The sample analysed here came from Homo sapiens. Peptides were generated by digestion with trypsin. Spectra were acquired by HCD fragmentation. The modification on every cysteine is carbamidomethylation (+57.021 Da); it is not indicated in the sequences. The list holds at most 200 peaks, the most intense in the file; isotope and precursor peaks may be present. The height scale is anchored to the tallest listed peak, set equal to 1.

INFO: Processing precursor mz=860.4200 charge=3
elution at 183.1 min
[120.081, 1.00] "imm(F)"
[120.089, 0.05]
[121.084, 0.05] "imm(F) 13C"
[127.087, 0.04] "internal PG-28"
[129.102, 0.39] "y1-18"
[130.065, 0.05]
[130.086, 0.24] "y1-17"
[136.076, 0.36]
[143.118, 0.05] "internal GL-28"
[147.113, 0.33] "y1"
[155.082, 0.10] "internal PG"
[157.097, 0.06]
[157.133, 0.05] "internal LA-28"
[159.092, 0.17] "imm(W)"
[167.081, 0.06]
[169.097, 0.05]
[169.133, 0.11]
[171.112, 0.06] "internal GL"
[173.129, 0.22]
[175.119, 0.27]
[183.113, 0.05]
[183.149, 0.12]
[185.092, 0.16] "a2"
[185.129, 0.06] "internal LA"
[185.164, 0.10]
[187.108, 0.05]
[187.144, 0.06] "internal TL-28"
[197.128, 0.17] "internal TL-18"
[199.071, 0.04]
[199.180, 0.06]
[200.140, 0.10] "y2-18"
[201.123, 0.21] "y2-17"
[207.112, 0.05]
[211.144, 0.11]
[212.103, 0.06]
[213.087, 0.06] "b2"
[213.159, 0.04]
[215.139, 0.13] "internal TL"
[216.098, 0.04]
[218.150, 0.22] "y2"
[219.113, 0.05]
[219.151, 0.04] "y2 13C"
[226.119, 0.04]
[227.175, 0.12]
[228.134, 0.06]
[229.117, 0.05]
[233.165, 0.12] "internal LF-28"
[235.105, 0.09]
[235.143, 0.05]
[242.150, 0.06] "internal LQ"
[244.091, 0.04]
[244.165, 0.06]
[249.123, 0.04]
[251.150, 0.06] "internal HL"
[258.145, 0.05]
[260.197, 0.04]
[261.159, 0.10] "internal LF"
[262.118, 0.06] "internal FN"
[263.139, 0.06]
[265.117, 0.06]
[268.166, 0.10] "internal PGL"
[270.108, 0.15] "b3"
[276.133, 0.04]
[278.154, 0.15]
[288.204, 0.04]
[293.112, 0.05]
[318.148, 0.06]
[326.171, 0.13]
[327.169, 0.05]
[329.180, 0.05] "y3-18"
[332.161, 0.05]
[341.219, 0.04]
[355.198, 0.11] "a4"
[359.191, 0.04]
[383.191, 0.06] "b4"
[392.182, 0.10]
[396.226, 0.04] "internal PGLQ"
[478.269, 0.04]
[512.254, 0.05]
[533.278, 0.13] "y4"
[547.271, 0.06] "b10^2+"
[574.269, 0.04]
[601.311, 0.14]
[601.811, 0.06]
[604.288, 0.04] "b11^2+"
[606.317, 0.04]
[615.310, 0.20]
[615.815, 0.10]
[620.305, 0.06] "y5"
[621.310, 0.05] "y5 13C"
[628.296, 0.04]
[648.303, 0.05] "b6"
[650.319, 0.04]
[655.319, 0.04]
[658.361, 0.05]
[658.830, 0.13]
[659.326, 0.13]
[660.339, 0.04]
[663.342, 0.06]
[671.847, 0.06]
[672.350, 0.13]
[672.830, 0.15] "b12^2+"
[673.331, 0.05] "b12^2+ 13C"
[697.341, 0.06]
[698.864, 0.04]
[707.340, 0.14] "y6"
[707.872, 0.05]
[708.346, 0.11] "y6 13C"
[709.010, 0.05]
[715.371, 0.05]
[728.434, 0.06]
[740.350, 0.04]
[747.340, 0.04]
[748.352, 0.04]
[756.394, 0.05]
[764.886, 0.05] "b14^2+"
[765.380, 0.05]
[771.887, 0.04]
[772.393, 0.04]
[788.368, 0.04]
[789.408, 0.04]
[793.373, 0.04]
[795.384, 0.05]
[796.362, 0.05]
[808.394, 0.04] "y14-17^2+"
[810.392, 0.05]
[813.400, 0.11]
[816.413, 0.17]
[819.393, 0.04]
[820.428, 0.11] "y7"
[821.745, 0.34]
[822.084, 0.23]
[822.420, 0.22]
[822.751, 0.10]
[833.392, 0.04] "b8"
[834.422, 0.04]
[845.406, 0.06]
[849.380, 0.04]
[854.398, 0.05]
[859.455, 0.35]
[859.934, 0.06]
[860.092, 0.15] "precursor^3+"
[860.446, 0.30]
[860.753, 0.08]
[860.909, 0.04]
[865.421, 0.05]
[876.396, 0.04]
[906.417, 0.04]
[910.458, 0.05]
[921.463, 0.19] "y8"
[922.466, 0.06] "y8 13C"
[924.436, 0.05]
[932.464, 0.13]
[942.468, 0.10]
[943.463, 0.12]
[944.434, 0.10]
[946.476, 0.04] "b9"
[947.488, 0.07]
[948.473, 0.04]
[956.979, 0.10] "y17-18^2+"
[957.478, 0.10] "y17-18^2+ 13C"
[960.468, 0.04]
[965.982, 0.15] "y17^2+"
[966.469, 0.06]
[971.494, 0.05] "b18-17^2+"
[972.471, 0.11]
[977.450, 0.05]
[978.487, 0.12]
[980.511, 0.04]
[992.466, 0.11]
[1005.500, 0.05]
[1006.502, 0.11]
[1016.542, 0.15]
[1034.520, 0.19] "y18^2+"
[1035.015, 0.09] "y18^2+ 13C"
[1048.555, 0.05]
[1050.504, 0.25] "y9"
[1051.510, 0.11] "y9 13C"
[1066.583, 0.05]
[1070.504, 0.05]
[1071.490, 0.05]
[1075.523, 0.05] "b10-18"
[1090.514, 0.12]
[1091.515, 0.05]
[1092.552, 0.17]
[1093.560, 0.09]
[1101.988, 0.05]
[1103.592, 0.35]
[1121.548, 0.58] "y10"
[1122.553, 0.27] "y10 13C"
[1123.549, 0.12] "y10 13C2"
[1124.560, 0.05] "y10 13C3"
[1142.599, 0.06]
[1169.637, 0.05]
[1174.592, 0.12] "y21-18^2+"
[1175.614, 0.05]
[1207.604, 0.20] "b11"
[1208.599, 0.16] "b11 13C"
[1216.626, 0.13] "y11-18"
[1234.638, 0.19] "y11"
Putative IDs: {"DPGLQHGQLFNHLAETLSSWEAK at M+1": "85%", "another sequence or form": "15%"}
Modifications: none
Elemental formula: C115H172N32O36
Calculated monoisotopic mass: 2577.2612 Da
Explained intensity: 45%
Protein: E3 ubiquitin-protein ligase listerin (LTN1, O94822)
Organism: Homo sapiens
Measured neutral mass: 2578.238 Da (M+1 peak)